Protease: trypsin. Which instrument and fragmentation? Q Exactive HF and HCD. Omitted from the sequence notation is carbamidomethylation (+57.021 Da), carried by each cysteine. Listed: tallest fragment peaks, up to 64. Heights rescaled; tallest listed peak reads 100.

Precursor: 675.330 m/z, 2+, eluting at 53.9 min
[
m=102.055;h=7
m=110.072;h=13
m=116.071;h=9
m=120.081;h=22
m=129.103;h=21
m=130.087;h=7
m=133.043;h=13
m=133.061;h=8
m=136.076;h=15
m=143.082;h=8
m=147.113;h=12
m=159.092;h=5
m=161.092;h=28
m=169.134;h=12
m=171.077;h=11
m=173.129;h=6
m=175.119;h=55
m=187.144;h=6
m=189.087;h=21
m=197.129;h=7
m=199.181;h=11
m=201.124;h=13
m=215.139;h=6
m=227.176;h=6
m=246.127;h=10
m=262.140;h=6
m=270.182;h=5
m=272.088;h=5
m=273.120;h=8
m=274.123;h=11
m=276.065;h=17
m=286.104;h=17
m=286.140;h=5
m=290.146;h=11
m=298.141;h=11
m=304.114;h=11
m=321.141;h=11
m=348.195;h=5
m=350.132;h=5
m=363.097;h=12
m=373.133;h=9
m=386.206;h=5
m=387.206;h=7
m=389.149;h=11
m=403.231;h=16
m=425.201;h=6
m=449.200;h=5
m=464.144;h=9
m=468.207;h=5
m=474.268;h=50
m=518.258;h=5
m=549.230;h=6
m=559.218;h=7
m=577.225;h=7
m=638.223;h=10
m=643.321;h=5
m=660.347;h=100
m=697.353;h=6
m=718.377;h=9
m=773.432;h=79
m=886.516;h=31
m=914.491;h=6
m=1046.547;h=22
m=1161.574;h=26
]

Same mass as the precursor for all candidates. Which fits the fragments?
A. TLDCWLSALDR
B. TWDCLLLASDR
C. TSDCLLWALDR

Which one? C, TSDCLLWALDR.

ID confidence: 0.99
Peaks accounted for:
175.12 y1
290.15 y2
403.23 y3
474.27 y4
660.35 y5
773.43 y6
886.52 y7
1046.55 y8
1161.57 y9
189.09 b2
304.11 b3
464.14 b4
577.23 b5
273.12 y2-NH3
386.21 y3-NH3
643.32 y5-NH3
171.08 b2-H2O
286.10 b3-H2O
559.22 b5-H2O
161.09 a2
549.23 a5
199.18 int. LL-CO
227.18 int. LL
246.13 int. CL-CO
274.12 int. CL
276.07 int. DC
363.10 int. SDC
387.21 int. CLL
389.15 int. DCL
133.04 imm C(cam)
159.09 imm W